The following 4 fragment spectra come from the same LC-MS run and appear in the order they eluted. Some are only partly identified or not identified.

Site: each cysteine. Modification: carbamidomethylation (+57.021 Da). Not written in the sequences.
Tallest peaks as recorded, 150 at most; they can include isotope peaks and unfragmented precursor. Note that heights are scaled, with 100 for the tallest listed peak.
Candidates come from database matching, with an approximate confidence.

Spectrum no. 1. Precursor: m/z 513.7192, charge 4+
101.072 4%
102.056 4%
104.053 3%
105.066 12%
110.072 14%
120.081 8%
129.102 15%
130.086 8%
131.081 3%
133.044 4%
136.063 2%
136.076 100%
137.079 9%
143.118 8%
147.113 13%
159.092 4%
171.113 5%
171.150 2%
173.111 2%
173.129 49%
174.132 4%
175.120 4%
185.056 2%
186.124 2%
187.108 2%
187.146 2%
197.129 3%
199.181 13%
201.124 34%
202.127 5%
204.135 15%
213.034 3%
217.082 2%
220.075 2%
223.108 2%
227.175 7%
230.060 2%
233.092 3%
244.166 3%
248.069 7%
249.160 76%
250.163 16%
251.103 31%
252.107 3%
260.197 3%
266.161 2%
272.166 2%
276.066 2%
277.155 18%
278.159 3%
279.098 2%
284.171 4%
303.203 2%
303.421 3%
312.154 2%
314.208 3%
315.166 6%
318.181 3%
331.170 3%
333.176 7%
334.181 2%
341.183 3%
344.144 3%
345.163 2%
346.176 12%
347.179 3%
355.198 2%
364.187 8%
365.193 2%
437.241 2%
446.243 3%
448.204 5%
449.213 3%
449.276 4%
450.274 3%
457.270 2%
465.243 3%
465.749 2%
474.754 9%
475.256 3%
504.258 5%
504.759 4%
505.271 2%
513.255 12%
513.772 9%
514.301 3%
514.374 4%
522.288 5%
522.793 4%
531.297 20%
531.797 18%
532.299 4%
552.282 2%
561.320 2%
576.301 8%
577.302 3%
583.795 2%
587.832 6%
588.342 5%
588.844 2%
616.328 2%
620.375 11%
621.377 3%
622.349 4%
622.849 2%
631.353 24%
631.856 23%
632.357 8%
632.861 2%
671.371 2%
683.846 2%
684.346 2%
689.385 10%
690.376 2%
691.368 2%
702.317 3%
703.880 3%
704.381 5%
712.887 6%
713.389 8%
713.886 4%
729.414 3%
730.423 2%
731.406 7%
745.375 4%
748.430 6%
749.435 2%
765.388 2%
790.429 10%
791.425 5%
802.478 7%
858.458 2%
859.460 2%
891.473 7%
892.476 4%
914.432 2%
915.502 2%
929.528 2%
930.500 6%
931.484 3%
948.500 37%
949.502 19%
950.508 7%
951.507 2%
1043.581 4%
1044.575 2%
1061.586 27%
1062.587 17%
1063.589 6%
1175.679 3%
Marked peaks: no ion series assigned
Proposed sequence: not identified

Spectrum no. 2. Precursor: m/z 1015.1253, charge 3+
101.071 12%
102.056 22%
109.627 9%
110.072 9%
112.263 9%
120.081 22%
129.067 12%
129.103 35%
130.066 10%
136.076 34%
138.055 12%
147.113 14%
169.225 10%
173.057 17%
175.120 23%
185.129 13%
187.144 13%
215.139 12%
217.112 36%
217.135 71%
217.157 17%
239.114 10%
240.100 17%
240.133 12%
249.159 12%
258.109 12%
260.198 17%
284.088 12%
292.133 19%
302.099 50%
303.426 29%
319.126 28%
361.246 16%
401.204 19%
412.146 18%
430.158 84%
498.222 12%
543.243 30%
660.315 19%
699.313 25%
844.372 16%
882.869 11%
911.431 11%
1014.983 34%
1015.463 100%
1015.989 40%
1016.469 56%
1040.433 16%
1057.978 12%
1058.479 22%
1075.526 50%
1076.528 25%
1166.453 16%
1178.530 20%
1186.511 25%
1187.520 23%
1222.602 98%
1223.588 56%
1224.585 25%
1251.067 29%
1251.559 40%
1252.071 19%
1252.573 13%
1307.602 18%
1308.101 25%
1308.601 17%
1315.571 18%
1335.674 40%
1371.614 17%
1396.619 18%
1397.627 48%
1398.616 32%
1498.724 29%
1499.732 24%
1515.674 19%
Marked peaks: y1 147.11, y2 260.20, y3 361.25, y10 1075.53, y11 1222.60, y12 1335.67, y13 1498.72, y18^2 1057.98, y21^2 1251.07, y22^2 1307.60, y23^2 1371.61, b2 173.06, b3 302.10, b4 430.16, b5 543.24, y1-H2O 129.10, b3-H2O 284.09, b4-H2O 412.15, b9-H2O 1040.43, int LT-CO 187.14, int LT 215.14, int EQ-H2O 240.10, int EQ 258.11, imm. Q 101.07, imm. E 102.06, imm. F 120.08, imm. Y 136.08, y18^2 isotope 1058.48, y10 isotope 1076.53, y21^2 isotope 1251.56, y21^2 2nd isotope 1252.07, y21^2 3rd isotope 1252.57, y22^2 isotope 1308.10, y22^2 2nd isotope 1308.60, y13 isotope 1499.73
Proposed sequence: DGEQIEQEEDDEKYIFSDD[-18.0106]SSQLTIK [15%]; DGEQIEQEEDDEKYIFSD[-18.0106]DSSQLTIK [15%]
Too few site-determining ions to place the modification firmly.

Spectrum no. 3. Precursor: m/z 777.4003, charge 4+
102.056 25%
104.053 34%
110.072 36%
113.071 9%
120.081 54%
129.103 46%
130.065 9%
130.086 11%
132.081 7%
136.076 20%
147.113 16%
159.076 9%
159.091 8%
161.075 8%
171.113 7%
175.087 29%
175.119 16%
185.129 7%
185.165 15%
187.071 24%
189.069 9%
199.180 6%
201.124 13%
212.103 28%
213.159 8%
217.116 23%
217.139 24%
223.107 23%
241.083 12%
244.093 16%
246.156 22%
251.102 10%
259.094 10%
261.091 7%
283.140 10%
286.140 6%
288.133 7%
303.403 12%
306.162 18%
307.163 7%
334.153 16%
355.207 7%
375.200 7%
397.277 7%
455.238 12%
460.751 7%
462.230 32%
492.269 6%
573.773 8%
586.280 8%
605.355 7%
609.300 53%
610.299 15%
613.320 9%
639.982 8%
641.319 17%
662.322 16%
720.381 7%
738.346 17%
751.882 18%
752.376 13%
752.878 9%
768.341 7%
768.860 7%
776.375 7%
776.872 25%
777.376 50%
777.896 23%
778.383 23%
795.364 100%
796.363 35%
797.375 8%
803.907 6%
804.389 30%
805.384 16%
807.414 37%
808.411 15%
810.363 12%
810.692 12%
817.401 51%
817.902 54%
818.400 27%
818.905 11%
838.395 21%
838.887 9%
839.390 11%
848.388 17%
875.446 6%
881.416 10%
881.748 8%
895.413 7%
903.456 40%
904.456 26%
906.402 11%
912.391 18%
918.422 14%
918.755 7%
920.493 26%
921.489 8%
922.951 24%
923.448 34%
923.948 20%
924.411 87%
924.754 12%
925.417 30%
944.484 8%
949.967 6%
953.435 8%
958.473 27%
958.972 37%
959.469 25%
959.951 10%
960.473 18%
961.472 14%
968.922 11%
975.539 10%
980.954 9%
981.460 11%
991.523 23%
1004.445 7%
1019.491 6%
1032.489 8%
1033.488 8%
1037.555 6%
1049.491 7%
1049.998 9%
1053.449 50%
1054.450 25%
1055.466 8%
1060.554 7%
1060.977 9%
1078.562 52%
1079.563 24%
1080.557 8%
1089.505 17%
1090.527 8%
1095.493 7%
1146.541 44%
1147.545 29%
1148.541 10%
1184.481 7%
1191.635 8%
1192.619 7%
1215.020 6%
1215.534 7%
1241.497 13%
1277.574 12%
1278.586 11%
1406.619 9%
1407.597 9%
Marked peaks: y1 147.11, y3 355.21, y4 492.27, y5 605.36, y6 720.38, y7 807.41, y8 920.49, y8^2 460.75, y9 991.52, y10 1078.56, y11 1191.64, b15^2 751.88, b16^2 817.40, b18^2 922.95, b19^2 958.47, y1-H2O 129.10, y1-NH3 130.09, y8-NH3 903.46, y10-H2O 1060.55, y18-NH3^2 958.97, b19-NH3^2 949.97, int PNA 283.14, imm. M 104.05, imm. H 110.07, y7 isotope 808.41, b16^2 isotope 817.90, b16^2 2nd isotope 818.40, b16^2 3rd isotope 818.91, y8-NH3 isotope 904.46, y8 isotope 921.49, b18^2 isotope 923.45, b18^2 2nd isotope 923.95, y18-NH3^2 isotope 959.47, y10 isotope 1079.56
Proposed sequence: KVAD[-18.0106]ALTNAVAHVDDMPNALSALSDLHAHK [15%]; KVADALTNAVAHVD[-18.0106]DMPNALSALSDLHAHK [10%]; KVADALTNAVAHVDD[-18.0106]MPNALSALSDLHAHK [10%]; KVADALT[-18.0106]NAVAHVDDMPNALSALSDLHAHK [5%]
Too few site-determining ions to place the modification firmly.

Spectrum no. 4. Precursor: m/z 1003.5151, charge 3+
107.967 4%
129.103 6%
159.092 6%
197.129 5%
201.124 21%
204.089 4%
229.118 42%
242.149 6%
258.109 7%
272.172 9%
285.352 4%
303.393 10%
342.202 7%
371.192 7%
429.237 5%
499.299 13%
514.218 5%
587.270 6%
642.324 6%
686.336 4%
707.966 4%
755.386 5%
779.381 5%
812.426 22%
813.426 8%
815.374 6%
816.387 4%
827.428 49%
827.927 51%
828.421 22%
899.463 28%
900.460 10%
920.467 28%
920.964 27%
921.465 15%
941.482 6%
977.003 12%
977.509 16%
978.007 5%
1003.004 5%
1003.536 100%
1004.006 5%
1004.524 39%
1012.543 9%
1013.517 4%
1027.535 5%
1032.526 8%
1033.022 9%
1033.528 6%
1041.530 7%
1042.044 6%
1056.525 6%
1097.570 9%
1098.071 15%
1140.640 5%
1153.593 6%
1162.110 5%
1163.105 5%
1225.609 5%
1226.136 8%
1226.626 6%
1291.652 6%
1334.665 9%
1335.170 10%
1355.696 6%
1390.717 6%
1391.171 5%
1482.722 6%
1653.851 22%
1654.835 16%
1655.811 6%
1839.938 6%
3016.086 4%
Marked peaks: y2 272.17, y4 499.30, y7 812.43, y8 899.46, y9 1012.54, y10 1140.64, y15 1653.85, y15^2 827.43, y16 1839.94, y16^2 920.47, y17^2 977.00, y18^2 1041.53, y19^2 1098.07, y20^2 1162.11, y21^2 1226.14, y24^2 1390.72, b2 229.12, b3 342.20, b4 429.24, b6 686.34, b9 1056.53, b11 1355.70, y18-H2O^2 1032.53, y20-NH3^2 1153.59, a2 201.12, int QL 242.15, int EQ 258.11, int QLQ[+0.9840] 371.19, int PSDVD 514.22, imm. W 159.09, y7 isotope 813.43, y15^2 isotope 827.93, y15^2 2nd isotope 828.42, y8 isotope 900.46, y16^2 isotope 920.96, y16^2 2nd isotope 921.47, y17^2 isotope 977.51, y17^2 2nd isotope 978.01, y18-H2O^2 isotope 1033.02, y18-H2O^2 2nd isotope 1033.53
Proposed sequence: VELSEQQLQ[+0.9840]LWPSDVDKLSPTDNLPR [75%]; VELSEQQ[+0.9840]LQLWPSDVDKLSPTDNLPR [20%]
Too few site-determining ions to place the modification firmly.
Species: Homo sapiens

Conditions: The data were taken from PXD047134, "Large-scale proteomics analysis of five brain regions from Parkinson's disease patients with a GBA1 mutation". Source species: Homo sapiens. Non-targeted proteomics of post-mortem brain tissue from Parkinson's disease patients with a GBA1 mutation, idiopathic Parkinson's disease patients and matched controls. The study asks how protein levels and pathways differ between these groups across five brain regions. Recorded for this sample: material: brain tissue; clinical group: idiopathic Parkinson's disease. Proteolysis: trypsin. Peptides were fragmented with HCD and the spectra were recorded on Q Exactive HF.